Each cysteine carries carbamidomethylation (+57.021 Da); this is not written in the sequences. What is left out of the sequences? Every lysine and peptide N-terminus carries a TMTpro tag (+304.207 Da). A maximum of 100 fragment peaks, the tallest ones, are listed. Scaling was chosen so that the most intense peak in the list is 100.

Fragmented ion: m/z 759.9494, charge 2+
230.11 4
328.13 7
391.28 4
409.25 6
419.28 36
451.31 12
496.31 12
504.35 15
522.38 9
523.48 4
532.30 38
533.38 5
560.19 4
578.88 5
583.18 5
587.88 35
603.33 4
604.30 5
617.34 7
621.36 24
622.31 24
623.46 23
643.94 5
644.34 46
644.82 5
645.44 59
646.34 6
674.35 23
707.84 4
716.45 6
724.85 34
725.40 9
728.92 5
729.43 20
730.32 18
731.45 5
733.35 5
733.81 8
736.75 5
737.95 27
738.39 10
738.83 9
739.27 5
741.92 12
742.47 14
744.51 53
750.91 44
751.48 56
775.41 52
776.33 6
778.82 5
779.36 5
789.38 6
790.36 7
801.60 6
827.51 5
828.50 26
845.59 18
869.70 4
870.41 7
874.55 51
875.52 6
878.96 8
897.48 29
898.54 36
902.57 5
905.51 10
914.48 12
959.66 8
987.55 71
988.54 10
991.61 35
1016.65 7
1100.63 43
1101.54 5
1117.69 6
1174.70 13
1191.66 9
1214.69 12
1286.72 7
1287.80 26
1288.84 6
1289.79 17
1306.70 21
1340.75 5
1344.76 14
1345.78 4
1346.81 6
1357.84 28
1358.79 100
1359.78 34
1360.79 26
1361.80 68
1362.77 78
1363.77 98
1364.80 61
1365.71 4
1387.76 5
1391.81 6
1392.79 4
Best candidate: NILVTGGGTGIGR
Match confidence: 99%
Modifications: only the fixed ones
Molecular formula: C59[13C]7H116N18[15N]2O20
Theoretical neutral mass: 1517.8850 Da
Error: -0.5 ppm
Organism: Streptomyces formicae
Measured neutral mass: 1517.884 Da
Residues whose order the peaks leave open: none
Annotation: 328.13 = y3-NH3, 391.28 = a1, 419.28 = b1, 504.35 = a2, 532.30 = b2, 533.38 = b2 isotope, 645.44 = b3, 646.34 = b3 isotope, 674.35 = y8, 716.45 = a4, 744.51 = b4, 750.91 = parent-H2O²⁺, 775.41 = y9, 776.33 = y9 isotope, 827.51 = b5-H2O, 828.50 = b5-NH3, 845.59 = b5, 874.55 = y10, 875.52 = y10 isotope, 902.57 = b6, 959.66 = b7, 987.55 = y11, 988.54 = y11 isotope, 1016.65 = b8, 1100.63 = y12, 1101.54 = y12 isotope, 1117.69 = b9, 1174.70 = b10, 1287.80 = b11, 1288.84 = b11 isotope, 1344.76 = b12, 1345.78 = b12 isotope

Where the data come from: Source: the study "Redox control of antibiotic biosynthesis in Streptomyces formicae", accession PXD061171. Source organism: Streptomyces formicae. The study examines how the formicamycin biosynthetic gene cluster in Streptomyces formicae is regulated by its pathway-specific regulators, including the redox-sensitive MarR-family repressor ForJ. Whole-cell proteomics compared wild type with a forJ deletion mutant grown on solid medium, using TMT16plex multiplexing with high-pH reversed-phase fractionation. Sample details: material: whole-cell biomass; medium: SFM agar; time: 5 days growth. Peptides were generated by digestion with trypsin. Mass spectrometer: Orbitrap Eclipse. Fragmentation method: CID. Fragments were measured at unit resolution, so match them within 0.5 m/z.